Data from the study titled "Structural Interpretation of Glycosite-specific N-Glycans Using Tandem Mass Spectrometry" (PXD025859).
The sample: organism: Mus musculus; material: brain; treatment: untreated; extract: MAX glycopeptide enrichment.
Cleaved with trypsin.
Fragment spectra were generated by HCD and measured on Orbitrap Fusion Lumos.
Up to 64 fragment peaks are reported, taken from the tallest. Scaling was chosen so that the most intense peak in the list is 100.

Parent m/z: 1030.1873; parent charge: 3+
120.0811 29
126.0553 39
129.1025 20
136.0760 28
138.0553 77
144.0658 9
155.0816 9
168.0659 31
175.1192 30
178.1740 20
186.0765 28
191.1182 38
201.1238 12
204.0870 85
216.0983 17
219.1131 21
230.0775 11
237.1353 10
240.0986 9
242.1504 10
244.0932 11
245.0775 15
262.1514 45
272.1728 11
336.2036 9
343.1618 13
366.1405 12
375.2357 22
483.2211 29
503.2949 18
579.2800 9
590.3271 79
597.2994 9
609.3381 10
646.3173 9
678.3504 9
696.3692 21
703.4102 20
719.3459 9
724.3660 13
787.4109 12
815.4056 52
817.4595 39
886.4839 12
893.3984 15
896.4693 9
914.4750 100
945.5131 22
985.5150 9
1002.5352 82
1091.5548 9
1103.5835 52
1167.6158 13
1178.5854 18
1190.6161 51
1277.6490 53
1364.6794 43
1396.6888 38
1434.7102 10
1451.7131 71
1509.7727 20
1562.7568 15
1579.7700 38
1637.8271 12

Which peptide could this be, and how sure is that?
AFSSSVVHVPGVNDIQSSSSTGQNISQISR
Confidence: 99%

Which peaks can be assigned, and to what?
imm. F = 120.08, int(PG) = 155.08, y1 = 175.12, a2 = 191.12, int(IS) = 201.12, int(QS) = 216.10, b2 = 219.11, int(ND) = 230.08, int(VH) = 237.14, int(IQ) = 242.15, y2 = 262.15, int(VVH) = 336.20, int(NDI) = 343.16, y3 = 375.24, int(PGVND) = 483.22, y4 = 503.29, b6 = 579.28, y5 = 590.33, b7 = 678.35, y6 = 703.41, a8 = 787.41, b8 = 815.41, y7 = 817.46, a9 = 886.48, b9-H2O = 896.47, b9 = 914.48, y8 = 945.51, y9-NH3 = 985.52, y9 = 1002.54, y10 = 1103.58, b12 = 1167.62, y11 = 1190.62, y12 = 1277.65, y13 = 1364.68, b14 = 1396.69, y14 = 1451.71, b15 = 1509.77, y15-NH3 = 1562.76, y15 = 1579.77, b16 = 1637.83

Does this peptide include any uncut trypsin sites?
Zero missed sites.

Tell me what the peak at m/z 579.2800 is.
The ion b6 gives the peak at m/z 579.2800; it corresponds to the first 6 residues (AFSSSV), charge 1+.

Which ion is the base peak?
The peak at m/z 914.4750 is assigned to b9, which represents the first 9 residues (AFSSSVVHV), charge 1+.